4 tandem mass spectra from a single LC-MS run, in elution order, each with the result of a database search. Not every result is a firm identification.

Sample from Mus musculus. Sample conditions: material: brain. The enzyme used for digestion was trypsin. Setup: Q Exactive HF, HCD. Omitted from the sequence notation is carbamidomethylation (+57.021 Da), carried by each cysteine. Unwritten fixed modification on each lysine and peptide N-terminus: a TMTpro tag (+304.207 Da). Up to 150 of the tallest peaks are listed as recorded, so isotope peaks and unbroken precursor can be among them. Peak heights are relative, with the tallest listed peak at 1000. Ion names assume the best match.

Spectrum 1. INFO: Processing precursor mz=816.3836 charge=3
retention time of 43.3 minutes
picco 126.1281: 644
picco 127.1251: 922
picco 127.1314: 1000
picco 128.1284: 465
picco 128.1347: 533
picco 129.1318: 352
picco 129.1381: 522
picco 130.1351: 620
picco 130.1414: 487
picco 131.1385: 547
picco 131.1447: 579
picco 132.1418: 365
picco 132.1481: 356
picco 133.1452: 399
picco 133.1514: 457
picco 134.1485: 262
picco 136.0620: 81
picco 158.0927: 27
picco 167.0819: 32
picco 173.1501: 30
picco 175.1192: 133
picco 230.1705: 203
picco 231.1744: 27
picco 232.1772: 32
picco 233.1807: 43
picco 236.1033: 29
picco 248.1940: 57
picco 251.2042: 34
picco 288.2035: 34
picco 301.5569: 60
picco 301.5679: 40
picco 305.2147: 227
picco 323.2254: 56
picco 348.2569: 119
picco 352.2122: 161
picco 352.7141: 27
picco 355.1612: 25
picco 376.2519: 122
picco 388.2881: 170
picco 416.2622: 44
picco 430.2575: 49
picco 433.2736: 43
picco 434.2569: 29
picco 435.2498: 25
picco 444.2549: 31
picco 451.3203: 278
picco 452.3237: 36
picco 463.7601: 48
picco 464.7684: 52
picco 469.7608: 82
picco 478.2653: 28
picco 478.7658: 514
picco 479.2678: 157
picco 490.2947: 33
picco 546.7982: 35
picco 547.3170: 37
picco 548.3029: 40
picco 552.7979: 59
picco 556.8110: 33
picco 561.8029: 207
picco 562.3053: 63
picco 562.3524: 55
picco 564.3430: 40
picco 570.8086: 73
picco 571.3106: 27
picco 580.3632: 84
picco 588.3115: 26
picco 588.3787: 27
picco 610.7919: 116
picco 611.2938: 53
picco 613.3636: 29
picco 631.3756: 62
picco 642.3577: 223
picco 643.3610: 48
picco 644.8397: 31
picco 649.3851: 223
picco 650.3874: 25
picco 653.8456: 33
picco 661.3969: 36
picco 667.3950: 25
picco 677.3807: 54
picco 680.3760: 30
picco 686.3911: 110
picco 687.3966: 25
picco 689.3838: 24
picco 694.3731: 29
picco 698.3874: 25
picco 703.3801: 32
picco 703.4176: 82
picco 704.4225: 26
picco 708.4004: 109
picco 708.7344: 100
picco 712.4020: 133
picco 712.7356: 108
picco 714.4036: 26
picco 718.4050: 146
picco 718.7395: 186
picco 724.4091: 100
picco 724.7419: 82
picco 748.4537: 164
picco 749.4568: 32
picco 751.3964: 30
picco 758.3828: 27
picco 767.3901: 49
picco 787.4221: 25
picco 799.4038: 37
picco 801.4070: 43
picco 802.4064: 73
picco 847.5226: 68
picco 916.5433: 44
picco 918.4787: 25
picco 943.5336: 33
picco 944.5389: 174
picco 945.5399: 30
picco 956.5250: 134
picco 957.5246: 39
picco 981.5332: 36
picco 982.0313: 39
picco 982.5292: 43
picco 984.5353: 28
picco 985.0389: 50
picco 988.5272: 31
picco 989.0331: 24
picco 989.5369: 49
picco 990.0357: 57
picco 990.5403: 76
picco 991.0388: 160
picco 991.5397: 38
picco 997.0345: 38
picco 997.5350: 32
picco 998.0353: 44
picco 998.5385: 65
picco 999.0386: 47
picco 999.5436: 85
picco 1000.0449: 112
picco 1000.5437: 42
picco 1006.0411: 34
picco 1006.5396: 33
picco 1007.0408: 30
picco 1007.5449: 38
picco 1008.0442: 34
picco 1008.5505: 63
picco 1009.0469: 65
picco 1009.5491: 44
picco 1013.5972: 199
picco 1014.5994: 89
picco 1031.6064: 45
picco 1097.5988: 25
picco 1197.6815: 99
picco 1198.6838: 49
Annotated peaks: 451.32 y1 +K | 580.36 y2 +E | 376.25 b1 +A | 433.27 b2 +G | 490.29 b3 +G | 547.32 b4 +G | 703.42 b5 +R | 352.21 b5^2+ | 444.25 b7^2+ +PS | 562.35 y2-H2O | 649.39 y3-H3PO4 | 748.45 y4-H3PO4 | 847.52 y5-H3PO4 | 1031.61 y7-H3PO4 | 686.39 b5-NH3 | 435.25 b7-H2O^2+ | 956.53 b8-H3PO4 | 478.77 b8-H3PO4^2+ | 610.79 b10-H3PO4^2+ | 348.26 a1 | 305.21 intact tag | 126.13 reporter | 127.13 reporter | 127.13 reporter | 128.13 reporter | 128.13 reporter | 129.13 reporter | 129.14 reporter | 130.14 reporter | 130.14 reporter | 131.14 reporter | 131.14 reporter | 132.14 reporter | 132.15 reporter | 133.15 reporter | 133.15 reporter | 134.15 reporter | 352.71 b5^2+ 13C | 452.32 y1 13C | 479.27 b8-H3PO4^2+ 13C | 611.29 b10-H3PO4^2+ 13C | 650.39 y3-H3PO4 13C | 687.40 b5-NH3 13C | 704.42 b5 13C | 749.46 y4-H3PO4 13C | 957.52 b8-H3PO4 13C
Proposed peptide: AGGGRPSS[Phospho]PS[Phospho]PSVVS[Phospho]EK
Match probability: 0.80
Other possibilities: AGGGRPS[Phospho]SPS[Phospho]PSVVS[Phospho]EK (confidence 0.15)
The peaks do not settle the modification site.
Organism: Mus musculus

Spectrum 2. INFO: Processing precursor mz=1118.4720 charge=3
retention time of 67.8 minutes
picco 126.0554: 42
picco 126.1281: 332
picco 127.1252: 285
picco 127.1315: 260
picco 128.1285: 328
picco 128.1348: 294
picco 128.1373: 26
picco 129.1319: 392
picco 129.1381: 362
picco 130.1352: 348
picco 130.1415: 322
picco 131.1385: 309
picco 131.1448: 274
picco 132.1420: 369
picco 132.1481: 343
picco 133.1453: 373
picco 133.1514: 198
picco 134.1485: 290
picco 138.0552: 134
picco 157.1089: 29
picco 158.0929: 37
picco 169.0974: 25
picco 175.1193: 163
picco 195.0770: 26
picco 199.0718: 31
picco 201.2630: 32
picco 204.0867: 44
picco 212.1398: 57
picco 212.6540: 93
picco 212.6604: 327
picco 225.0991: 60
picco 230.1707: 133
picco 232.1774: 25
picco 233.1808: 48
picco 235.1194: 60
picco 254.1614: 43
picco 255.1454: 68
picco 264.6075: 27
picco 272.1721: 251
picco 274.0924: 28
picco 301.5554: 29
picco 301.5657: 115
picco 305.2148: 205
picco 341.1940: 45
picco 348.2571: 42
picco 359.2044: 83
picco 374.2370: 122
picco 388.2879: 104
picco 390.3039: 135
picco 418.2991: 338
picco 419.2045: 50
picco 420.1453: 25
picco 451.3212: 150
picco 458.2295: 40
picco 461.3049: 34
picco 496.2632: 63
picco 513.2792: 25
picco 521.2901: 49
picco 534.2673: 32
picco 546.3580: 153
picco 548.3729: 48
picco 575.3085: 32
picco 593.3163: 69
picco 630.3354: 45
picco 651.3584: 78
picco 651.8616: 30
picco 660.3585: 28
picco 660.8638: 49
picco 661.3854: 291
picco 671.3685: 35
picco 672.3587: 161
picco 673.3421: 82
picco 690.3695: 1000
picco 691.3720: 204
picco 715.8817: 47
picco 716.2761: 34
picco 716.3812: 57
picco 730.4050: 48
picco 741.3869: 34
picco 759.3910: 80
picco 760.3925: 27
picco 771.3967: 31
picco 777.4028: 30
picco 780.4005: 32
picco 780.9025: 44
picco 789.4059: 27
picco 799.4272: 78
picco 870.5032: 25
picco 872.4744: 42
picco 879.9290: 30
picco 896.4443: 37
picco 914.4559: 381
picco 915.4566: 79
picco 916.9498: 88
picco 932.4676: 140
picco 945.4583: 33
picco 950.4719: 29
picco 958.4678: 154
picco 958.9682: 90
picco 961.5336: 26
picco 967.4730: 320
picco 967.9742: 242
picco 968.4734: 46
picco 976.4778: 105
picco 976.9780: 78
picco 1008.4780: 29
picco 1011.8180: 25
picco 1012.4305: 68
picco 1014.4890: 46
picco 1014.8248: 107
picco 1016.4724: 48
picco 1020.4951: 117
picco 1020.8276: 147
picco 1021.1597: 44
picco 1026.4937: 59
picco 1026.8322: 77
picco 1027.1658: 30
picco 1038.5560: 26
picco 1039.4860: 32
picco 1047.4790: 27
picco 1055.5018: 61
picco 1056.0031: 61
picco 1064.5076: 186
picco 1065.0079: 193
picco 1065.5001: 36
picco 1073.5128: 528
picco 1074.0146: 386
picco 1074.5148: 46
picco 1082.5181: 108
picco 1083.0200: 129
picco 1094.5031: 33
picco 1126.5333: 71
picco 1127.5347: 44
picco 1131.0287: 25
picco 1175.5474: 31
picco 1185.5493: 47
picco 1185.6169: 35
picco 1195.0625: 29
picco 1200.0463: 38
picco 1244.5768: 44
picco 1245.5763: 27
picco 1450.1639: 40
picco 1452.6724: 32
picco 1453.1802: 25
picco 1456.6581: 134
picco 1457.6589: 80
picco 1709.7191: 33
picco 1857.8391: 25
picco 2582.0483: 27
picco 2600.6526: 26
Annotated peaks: none made
Proposed peptide: unassigned

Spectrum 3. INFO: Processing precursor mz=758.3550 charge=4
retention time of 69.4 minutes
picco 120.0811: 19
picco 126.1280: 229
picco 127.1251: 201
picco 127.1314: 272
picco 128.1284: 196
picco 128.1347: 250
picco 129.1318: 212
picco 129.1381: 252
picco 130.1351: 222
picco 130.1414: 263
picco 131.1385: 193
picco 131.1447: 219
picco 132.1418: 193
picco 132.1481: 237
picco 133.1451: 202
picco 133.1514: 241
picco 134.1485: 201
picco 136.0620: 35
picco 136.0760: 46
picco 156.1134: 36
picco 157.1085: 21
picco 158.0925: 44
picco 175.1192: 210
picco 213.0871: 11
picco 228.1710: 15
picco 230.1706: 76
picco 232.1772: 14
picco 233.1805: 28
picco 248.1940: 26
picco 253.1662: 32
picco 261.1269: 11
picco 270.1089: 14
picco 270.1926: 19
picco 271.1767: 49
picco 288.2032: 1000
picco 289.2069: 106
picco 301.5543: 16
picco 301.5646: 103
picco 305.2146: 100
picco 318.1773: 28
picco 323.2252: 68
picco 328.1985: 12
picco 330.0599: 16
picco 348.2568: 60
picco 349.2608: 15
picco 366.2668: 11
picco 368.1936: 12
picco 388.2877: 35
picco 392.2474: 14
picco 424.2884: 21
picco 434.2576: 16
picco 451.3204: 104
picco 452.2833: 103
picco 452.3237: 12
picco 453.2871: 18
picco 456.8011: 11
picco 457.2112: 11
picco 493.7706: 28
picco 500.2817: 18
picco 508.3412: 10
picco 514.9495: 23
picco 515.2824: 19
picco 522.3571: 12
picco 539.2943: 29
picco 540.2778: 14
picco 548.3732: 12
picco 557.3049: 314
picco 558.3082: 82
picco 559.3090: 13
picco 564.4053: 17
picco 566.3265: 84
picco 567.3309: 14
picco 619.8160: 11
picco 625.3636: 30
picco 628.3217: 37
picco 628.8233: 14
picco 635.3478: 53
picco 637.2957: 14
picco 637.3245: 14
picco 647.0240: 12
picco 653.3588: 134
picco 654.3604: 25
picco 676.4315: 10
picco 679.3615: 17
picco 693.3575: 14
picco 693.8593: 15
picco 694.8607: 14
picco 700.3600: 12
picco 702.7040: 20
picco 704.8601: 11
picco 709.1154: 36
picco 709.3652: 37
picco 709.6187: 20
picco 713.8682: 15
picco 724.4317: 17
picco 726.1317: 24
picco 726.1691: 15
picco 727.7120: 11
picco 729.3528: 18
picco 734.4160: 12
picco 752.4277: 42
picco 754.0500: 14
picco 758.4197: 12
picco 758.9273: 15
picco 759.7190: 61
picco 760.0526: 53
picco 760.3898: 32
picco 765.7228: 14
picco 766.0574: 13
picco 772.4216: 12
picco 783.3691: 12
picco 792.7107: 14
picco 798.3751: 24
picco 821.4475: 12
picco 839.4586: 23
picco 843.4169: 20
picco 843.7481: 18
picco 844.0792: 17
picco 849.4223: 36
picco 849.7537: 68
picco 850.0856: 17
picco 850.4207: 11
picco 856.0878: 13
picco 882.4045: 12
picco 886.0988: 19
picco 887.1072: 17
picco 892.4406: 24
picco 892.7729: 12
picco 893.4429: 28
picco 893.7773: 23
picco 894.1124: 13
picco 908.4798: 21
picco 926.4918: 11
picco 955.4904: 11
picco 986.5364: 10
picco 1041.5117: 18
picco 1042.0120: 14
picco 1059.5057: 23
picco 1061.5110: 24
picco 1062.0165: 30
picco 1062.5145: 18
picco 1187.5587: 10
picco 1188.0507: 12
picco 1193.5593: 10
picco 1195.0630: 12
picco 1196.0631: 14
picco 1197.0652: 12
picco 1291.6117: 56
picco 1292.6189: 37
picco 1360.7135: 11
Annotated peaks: 175.12 y1 +R | 288.20 y2 +L | 500.28 y4 +PD | 557.30 y5 +G | 729.35 y7 +GD | 452.28 b1 +F | 566.33 b2 +N | 653.36 b3 +S | 752.43 b4 +V | 839.46 b5 +S | 926.49 b6 +S | 1291.61 b9 +YSD | 157.11 y1-H2O | 158.09 y1-NH3 | 270.19 y2-H2O | 271.18 y2-NH3 | 539.29 y5-H2O | 540.28 y5-NH3 | 798.38 y8-H3PO4 | 635.35 b3-H2O | 734.42 b4-H2O | 821.45 b5-H2O | 908.48 b6-H2O | 424.29 a1 | 625.36 a3 | 724.43 a4 | 213.09 int PD | 270.11 int DGP | 120.08 immonium F | 136.08 immonium Y | 305.21 intact tag | 126.13 reporter | 127.13 reporter | 127.13 reporter | 128.13 reporter | 128.13 reporter | 129.13 reporter | 129.14 reporter | 130.14 reporter | 130.14 reporter | 131.14 reporter | 131.14 reporter | 132.14 reporter | 132.15 reporter | 133.15 reporter | 133.15 reporter | 134.15 reporter | 289.21 y2 13C | 453.29 b1 13C | 558.31 y5 13C | 559.31 y5 13C2 | 567.33 b2 13C | 654.36 b3 13C | 1292.62 b9 13C
Proposed peptide: FNSVSSYSDSRKS[Phospho]S[Phospho]GDGPDLR isolated at M+1
Match probability: 0.35
Other possibilities: FNSVSSYSDS[Phospho]RKSS[Phospho]GDGPDLR isolated at M+1 (confidence 0.30); FNSVSSYSDS[Phospho]RKS[Phospho]SGDGPDLR isolated at M+1 (confidence 0.10); FNSVSSYS[Phospho]DSRKSS[Phospho]GDGPDLR isolated at M+1 (confidence 0.05)
The peaks do not settle the modification site.
Organism: Mus musculus

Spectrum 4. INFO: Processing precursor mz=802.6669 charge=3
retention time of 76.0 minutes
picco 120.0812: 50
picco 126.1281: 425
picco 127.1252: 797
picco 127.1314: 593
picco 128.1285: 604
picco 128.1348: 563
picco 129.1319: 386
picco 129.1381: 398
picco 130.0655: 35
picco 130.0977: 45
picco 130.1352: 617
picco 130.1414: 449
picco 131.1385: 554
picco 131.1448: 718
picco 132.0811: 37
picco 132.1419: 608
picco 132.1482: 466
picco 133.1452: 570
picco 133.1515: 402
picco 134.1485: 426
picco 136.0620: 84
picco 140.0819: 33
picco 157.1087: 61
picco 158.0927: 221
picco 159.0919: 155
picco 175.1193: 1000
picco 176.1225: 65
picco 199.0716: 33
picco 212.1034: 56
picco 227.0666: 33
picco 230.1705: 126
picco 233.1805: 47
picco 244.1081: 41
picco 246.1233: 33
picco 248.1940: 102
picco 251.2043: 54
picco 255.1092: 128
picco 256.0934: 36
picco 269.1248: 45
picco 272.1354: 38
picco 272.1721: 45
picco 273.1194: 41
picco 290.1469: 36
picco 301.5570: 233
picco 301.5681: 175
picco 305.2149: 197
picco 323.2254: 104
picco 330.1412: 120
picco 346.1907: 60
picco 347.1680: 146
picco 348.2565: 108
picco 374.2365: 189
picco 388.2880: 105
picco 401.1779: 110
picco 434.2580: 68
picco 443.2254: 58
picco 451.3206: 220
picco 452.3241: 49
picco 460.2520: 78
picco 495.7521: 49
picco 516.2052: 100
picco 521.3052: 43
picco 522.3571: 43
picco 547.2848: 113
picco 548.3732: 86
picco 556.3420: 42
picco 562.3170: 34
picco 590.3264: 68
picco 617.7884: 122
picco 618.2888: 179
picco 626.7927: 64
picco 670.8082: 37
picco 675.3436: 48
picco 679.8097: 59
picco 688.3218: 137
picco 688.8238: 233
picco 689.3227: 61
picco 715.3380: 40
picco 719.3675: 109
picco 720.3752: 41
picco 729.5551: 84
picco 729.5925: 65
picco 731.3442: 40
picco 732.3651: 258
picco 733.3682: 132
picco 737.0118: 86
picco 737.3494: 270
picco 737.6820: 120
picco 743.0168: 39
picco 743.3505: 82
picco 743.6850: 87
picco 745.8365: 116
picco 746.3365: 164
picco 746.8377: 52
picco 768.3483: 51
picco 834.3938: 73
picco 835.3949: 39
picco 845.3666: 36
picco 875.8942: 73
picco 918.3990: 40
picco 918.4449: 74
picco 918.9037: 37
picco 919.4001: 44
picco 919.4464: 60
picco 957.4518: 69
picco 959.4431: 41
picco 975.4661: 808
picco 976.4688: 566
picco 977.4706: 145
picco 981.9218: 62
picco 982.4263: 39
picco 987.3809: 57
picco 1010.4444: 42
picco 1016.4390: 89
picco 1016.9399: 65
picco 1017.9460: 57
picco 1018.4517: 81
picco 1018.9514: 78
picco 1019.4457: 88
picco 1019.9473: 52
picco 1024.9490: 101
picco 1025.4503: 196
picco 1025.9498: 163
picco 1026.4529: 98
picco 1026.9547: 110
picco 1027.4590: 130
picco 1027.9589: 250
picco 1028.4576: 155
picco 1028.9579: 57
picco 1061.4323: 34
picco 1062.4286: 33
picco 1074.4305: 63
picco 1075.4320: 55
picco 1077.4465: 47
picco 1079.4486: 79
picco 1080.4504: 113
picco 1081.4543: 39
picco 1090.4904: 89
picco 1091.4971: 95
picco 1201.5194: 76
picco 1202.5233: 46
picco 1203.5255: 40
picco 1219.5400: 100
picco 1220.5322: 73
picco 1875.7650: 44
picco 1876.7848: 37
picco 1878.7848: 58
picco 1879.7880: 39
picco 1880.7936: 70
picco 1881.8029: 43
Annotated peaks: 175.12 y1 +R | 290.15 y2 +D | 347.17 y3 +G | 460.25 y4 +L | 547.28 y5 +S | 675.34 y6 +Q | 732.37 y7 +G | 918.44 y8 +W | 975.47 y9 +G | 1090.49 y10 +D | 1219.54 y11 +E | 688.32 y12^2+ +R | 745.84 y13^2+ +D | 157.11 y1-H2O | 158.09 y1-NH3 | 272.14 y2-H2O | 273.12 y2-NH3 | 330.14 y3-NH3 | 443.23 y4-NH3 | 715.34 y7-NH3 | 957.45 y9-H2O | 1201.52 y11-H2O | 679.81 y12-NH3^2+ | 918.40 y16-H3PO4^2+ | 521.31 b2-H3PO4 | 401.18 int EDR | 516.21 int DRED | 120.08 immonium F | 159.09 immonium W | 305.21 intact tag | 126.13 reporter | 127.13 reporter | 127.13 reporter | 128.13 reporter | 128.13 reporter | 129.13 reporter | 129.14 reporter | 130.14 reporter | 130.14 reporter | 131.14 reporter | 131.14 reporter | 132.14 reporter | 132.15 reporter | 133.15 reporter | 133.15 reporter | 134.15 reporter | 176.12 y1 13C | 688.82 y12^2+ 13C | 689.32 y12^2+ 13C2 | 733.37 y7 13C | 746.34 y13^2+ 13C | 746.84 y13^2+ 13C2 | 918.90 y16-H3PO4^2+ 13C | 919.40 y16-H3PO4^2+ 13C2 | 919.45 y8 13C | 976.47 y9 13C | 977.47 y9 13C2 | 1091.50 y10 13C | 1202.52 y11-H2O 13C | 1203.53 y11-H2O 13C2
Proposed peptide: S[Phospho]FS[Phospho]EDREDGWGQSLGDR isolated at M+1
Match probability: 0.99
Other possibilities: none
Elemental formula: C88[13C]7H144N26[15N]2O41P2 | Matched intensity: 67% | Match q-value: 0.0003 | Organism: Mus musculus | Residues whose order the peaks leave open: S1-E4